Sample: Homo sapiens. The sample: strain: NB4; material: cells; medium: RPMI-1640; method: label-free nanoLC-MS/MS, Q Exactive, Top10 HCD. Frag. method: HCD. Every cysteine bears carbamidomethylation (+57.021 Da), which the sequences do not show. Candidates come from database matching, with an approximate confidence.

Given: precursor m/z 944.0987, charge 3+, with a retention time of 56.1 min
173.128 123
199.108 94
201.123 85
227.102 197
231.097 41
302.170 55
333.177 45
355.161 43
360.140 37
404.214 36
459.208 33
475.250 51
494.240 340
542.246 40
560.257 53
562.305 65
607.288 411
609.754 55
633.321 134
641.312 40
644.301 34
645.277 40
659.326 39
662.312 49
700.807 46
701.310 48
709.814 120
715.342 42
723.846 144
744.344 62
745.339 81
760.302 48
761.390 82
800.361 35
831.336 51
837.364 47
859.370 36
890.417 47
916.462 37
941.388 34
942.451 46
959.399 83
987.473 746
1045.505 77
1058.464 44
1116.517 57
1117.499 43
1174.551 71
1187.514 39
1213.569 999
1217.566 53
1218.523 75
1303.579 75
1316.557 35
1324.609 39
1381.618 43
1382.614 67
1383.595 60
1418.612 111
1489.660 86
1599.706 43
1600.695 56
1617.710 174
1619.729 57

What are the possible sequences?
* SLTEEVKEEEEDAQPEPEQGTAAGEK	99%

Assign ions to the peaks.
173.128 (a2); 199.108 (int PE-CO); 201.123 (b2); 227.102 (int PE); 231.097 (int TE); 302.170 (b3); 333.177 (y3); 355.161 (int QPE); 360.140 (int TEE); 404.214 (y4); 459.208 (int TEEV); 475.250 (y5); 494.240 (y10^2+); 542.246 (b5-H2O); 560.257 (b5); 607.288 (y12^2+); 633.321 (y7); 641.312 (b6-H2O); 659.326 (b6); 662.312 (y13-H2O^2+); 700.807 (b12-H2O^2+); 701.310 (b12-H2O^2+ isotope); 709.814 (b12^2+); 744.344 (y8-NH3); 800.361 (b14-H2O^2+); 890.417 (y9); 916.462 (b8); 987.473 (y10); 1045.505 (b9); 1116.517 (y11); 1174.551 (b10); 1213.569 (y12); 1303.579 (b11); 1324.609 (y13-NH3); 1418.612 (b12); 1489.660 (b13); 1599.706 (b14-H2O); 1600.695 (b14-NH3); 1617.710 (b14)

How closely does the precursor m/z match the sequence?
We calculate m/z 944.0965, so the error is +2.4 ppm.